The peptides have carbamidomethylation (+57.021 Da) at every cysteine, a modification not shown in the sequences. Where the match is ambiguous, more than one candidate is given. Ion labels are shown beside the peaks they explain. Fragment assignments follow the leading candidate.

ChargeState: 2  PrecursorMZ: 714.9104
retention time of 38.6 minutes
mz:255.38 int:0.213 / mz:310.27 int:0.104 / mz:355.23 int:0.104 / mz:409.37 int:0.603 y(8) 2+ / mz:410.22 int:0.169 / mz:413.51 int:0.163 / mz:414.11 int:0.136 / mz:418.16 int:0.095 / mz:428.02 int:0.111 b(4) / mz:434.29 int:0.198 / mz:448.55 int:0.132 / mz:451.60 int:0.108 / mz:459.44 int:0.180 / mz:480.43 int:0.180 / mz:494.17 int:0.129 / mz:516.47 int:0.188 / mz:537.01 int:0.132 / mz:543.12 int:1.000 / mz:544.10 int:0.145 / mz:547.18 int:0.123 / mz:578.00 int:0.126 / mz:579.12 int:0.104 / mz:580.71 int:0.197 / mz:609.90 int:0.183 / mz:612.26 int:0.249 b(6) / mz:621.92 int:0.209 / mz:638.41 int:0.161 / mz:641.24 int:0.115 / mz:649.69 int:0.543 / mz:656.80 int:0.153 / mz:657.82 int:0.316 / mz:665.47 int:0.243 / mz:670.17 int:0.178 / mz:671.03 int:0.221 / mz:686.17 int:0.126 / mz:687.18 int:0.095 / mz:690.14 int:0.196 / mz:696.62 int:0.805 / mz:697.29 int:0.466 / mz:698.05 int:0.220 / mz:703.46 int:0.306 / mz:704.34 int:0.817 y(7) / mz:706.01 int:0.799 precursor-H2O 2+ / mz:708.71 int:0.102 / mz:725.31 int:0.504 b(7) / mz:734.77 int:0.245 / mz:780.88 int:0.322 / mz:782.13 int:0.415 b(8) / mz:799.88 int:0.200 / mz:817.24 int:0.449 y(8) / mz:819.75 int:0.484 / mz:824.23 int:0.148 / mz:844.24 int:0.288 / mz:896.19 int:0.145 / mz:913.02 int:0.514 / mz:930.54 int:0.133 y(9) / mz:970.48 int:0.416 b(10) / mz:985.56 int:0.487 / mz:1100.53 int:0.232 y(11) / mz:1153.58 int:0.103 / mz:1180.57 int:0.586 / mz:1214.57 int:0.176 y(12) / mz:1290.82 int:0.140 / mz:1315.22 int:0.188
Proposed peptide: LTNVALIGMGNLGR
ID confidence: confident
Explained intensity: 28%; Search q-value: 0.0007; Source protein: Redox-sensing transcriptional repressor Rex (rex, A0A2T5IQ21); Protein positions: 83-96; Species: Trichococcus patagoniensis; Residues the ladder does not order: L1-T2, M9-G10, N11-R14

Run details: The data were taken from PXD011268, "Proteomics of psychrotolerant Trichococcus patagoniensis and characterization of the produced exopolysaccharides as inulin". Taxon: Trichococcus patagoniensis. Conditions of this sample: strain: DSM 18806T; material: cells; treatment: growth at 0 °C; extract: French press lysate, in-gel tryptic digest; fraction: gel slice d. The proteins were cleaved with trypsin. Precursors were fragmented using CID; instrument: LTQ Orbitrap. Expect fragment mass errors of up to 0.5 m/z.